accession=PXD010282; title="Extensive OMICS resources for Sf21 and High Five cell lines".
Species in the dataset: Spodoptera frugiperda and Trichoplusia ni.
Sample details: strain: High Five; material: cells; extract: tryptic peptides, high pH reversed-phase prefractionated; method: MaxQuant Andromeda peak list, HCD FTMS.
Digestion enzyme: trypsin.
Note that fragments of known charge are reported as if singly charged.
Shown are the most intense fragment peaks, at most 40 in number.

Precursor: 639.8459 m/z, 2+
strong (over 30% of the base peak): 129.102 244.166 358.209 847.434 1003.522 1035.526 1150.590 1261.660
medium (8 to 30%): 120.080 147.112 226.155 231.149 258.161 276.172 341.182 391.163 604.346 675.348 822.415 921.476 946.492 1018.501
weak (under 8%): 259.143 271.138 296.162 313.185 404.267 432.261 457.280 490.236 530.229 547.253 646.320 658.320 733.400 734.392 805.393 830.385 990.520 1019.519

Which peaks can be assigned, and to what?
  147.112 y1
  244.166 y2
  358.209 y3
  457.280 y4
  604.346 y5
  847.434 y7
  946.492 y8
  1003.522 y9
  1150.590 y10
  276.172 b2
  432.261 b4
  675.348 b6
  822.415 b7
  921.476 b8
  1035.526 b9
  129.102 y1-H2O
  226.155 y2-H2O
  341.182 y3-NH3
  258.161 b2-H2O
  259.143 b2-NH3
  658.320 b6-NH3
  805.393 b7-NH3
  1018.501 b9-NH3
  404.267 a4
  271.138 internal GVN
  391.163 internal NEF
  120.080 imm(F)

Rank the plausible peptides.
KFGVNEFVNPK
Estimated confidence: confident, 99%
Other candidates: n/a

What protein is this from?
S-(hydroxymethyl)glutathione dehydrogenase (LOC118272357, A0A9R0D8T3, Spodoptera frugiperda), residues 236 to 246; number of other genes with the same peptide: 2.

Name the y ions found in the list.
y1, y2, y3, y4, y5, y7, y8, y9 and y10.

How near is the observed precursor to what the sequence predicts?
m/z (calc) = 639.8457; error = +0.3 ppm.